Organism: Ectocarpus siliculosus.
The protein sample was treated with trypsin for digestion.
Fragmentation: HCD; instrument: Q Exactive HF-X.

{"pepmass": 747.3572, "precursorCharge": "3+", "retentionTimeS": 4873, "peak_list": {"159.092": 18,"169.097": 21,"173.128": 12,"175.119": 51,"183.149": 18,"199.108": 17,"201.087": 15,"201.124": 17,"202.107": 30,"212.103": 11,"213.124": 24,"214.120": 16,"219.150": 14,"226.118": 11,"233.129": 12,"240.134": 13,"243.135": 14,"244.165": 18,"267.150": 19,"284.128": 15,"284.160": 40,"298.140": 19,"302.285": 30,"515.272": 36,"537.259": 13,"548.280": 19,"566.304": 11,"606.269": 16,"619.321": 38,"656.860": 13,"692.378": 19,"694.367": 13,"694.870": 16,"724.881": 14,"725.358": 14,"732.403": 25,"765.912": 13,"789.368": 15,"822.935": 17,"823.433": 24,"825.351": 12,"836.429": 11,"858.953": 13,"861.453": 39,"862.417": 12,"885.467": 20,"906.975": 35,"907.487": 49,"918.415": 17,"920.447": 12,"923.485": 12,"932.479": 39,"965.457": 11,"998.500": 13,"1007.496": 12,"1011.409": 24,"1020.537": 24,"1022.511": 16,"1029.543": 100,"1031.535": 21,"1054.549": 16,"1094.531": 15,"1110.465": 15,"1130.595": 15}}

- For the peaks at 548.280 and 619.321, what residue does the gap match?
  The residue mass of alanine (A) is 71.037, which matches the gap of 71.041.

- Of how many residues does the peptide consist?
  The peptide is 20 residues long.

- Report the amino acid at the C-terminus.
  Residue: arginine (R).

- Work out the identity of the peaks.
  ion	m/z
y1	175.119
y4	548.280
y5	619.321
y6	732.403
y7	861.453
y8	932.479
y9	1029.543
y9²⁺	515.272
y10	1130.595
b7	825.351
b9	1011.409
b10	1110.465
b11²⁺	606.269
a2	267.150
int PAE	298.140

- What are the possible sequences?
  FFDKDGDGEVTPAELAEIMR
Estimated confidence: 0.99

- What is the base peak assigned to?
  m/z 1029.543 corresponds to y9, i.e. the last 9 residues (PAELAEIMR), charge 1+.

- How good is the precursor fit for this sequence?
  The calculated m/z comes out at 747.3562, for an error of +1.4 ppm.

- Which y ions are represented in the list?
  y1, y4, y5, y6, y7, y8, y9 and y10.

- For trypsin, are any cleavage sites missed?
  Missed cleavages: 1; C-terminal to K4.